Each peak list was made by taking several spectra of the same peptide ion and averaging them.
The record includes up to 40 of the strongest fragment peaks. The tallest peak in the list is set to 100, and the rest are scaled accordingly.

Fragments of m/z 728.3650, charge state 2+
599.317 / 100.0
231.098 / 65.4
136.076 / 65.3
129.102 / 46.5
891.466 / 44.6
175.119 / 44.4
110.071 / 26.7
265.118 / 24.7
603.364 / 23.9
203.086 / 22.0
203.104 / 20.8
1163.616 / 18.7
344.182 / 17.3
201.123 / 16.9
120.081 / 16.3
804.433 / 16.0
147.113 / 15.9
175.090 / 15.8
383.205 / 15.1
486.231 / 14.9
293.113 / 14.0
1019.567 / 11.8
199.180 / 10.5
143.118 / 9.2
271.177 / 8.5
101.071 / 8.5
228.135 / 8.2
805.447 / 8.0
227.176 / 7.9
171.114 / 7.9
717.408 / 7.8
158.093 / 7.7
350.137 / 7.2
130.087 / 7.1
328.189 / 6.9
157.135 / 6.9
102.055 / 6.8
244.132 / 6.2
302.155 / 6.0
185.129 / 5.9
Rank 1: YEGSKSSNPLAFR
Posterior probability: 99%
PTMs: none; Molecular formula: C64H98N18O21; Organism: Escherichia coli
Matched peaks: 136.076 imm(Y), 891.466 y8, 175.119 y1, 265.118 a2, 603.364 y5, 1163.616 y11, 120.081 imm(F), 804.433 y7, 293.113 b2, 1019.567 y9, 805.447 y7 isotope, 717.408 y6, 158.093 y1-NH3, 350.137 b3, 102.055 imm(E)

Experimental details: The sample was prepared from Escherichia coli. Dissociation method: HCD.